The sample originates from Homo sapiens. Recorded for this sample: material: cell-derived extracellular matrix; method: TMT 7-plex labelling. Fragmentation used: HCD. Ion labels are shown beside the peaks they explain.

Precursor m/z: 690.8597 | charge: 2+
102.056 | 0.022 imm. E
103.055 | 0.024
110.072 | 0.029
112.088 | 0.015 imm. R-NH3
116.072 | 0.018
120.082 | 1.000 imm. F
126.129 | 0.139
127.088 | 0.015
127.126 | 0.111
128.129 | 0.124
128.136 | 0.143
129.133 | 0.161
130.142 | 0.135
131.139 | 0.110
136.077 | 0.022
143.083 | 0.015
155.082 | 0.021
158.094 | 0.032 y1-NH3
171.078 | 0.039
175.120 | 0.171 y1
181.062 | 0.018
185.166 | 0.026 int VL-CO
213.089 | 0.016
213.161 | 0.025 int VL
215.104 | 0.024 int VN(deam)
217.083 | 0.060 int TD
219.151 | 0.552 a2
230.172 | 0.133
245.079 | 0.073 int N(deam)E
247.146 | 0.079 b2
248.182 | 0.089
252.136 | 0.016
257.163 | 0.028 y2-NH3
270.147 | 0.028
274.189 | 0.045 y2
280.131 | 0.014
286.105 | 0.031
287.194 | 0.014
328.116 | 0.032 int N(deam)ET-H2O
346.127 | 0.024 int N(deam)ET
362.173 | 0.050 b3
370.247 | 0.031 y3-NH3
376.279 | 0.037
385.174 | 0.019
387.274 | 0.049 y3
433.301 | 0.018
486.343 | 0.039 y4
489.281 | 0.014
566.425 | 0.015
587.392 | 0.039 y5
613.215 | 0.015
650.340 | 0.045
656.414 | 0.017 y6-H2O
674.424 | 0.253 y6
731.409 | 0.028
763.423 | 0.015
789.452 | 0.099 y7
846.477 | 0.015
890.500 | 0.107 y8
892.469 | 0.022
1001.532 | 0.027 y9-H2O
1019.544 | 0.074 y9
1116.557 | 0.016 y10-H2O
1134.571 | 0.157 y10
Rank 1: FVN(deam)ETDSTVLVR
Certainty: confident
Mods: deamidation on N3; Formula: C60H97N15O22; Bond coverage: 10 of 11; Source protein: Fibronectin (FN1, P02751); Residues: 1005-1016; Stretches of unproven order: F1-V2